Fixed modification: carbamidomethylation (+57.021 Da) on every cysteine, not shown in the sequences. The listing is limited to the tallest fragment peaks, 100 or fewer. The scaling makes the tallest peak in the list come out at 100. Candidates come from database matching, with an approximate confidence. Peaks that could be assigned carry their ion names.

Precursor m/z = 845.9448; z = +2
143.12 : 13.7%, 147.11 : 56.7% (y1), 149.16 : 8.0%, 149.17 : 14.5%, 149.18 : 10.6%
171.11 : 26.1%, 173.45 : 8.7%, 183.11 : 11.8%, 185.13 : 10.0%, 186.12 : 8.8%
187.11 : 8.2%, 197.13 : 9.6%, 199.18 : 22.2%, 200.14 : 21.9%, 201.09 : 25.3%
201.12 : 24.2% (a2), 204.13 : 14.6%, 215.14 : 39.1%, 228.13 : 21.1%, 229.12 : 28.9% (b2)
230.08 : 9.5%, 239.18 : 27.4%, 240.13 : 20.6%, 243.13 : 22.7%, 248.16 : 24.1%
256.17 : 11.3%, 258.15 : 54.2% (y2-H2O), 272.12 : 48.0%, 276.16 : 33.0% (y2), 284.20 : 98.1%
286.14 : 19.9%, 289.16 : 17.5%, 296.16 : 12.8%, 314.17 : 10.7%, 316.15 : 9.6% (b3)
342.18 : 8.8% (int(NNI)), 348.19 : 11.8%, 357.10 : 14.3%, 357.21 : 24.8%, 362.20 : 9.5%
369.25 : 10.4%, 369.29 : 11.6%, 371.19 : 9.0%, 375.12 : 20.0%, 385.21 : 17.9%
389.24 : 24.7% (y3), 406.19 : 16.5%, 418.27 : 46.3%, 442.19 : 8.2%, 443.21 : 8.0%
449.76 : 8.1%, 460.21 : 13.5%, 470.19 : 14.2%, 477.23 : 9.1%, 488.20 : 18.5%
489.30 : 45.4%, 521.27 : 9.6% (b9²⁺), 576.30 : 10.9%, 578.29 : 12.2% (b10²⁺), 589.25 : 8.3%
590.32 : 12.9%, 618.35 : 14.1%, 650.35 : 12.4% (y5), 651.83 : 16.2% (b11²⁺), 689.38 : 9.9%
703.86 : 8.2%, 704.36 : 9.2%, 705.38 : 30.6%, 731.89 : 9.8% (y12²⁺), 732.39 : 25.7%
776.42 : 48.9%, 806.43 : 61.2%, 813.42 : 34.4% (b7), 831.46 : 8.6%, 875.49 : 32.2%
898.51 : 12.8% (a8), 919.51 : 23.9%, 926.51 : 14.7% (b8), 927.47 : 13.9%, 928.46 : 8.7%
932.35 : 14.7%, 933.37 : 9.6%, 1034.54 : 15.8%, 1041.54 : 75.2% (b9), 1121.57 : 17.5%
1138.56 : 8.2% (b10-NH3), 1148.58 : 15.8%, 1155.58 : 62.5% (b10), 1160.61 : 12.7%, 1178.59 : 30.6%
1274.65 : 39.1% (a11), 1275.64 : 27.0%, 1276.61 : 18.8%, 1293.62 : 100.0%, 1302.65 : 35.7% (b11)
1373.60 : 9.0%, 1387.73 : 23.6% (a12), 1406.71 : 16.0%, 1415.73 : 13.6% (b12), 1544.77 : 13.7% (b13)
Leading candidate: IDSIRNNIDNFLEK
P(correct): 99%
Next best: -
Modifications: none; Formula: C73H119N21O25; Precursor error: +3.8 ppm; Share of listed intensity explained: 29%; Source protein: Endonuclease GajA/Old nuclease/RecF-like AAA domain-containing protein (HMPREF0397_1965, D5RFI0); Location: 58-71; Protein's organism: Fusobacterium nucleatum; Stretches of unproven order: I1-D2, I4-N7

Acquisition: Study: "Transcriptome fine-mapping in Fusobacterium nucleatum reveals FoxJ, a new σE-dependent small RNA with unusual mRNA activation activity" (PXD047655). The biological source of the sample is Fusobacterium nucleatum subsp. nucleatum ATCC 23726. The study maps transcript 5' and 3' ends in Fusobacterium nucleatum and characterises FoxJ, a sigma E-dependent small RNA. Proteomics compared cells overexpressing FoxJ from a plasmid with empty-plasmid controls, by analysis of an excised SDS gel band and by label-free total proteome analysis. Digestion protease: trypsin. Acquired on Orbitrap Fusion with HCD.